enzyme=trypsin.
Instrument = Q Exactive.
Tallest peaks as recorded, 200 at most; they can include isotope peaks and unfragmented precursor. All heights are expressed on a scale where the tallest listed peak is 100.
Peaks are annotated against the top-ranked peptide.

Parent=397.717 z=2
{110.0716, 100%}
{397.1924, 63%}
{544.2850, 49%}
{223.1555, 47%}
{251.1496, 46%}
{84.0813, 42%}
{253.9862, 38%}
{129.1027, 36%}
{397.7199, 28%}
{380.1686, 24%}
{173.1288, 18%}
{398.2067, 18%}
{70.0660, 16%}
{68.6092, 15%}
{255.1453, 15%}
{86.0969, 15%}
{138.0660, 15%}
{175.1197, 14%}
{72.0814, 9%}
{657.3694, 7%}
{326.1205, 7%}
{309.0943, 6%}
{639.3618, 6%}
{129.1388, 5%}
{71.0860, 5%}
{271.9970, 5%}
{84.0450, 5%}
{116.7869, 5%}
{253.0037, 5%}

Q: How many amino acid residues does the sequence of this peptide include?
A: 7 residues long.

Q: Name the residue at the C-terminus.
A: Residue: arginine (R).

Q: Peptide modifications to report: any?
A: None.

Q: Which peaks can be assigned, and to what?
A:
- imm P, 70.0660
- imm L/I, 86.0969
- imm H, 110.0716
- y1, 175.1197
- a2, 223.1555
- b2, 251.1496
- y2-NH3, 255.1453
- precursor²⁺, 397.7199
- y5, 544.2850
- y6-H2O, 639.3618
- y6, 657.3694

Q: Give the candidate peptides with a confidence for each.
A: {"HLSNAPR": "fairly confident, 95%"}

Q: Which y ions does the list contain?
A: y1, y5 and y6.

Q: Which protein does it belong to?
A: Leucine-rich PPR motif-containing protein, mitochondrial (bsf, Q9VJ86), residues 1272 to 1278.

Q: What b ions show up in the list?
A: b2.